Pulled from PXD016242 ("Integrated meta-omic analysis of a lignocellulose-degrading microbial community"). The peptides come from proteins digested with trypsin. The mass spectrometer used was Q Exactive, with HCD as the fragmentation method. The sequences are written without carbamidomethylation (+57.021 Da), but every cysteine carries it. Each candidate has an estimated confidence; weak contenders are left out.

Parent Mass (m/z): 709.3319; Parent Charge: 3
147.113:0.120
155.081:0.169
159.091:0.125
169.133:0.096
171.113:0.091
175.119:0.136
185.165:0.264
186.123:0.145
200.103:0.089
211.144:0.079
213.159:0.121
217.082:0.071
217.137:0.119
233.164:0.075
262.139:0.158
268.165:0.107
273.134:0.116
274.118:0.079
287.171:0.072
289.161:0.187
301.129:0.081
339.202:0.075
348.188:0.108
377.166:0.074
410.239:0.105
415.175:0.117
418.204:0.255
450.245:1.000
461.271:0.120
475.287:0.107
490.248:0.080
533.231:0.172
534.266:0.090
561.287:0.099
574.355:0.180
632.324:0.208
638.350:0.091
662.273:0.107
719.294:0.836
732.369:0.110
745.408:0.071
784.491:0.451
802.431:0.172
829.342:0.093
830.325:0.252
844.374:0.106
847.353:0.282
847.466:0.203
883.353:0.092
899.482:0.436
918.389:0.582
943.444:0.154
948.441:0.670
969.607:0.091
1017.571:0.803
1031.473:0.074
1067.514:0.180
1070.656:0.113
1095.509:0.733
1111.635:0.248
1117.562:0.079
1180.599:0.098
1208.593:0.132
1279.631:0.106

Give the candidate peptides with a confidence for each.
FADRLESEFIAQGEDENR, 99%

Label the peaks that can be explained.
175.12: y1
289.16: y2
415.18: y7-H2O(2+)
418.20: y3
533.23: y4
662.27: y5
719.29: y6
732.37: b6
829.34: y7-H2O
830.33: y7-NH3
847.35: y7
918.39: y8
948.44: b8
1031.47: y9
1067.51: a9
1095.51: b9
1180.60: a10
1208.59: b10
1279.63: b11

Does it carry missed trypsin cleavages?
The count is 1, after R4.

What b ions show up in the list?
b6, b8, b9, b10 and b11.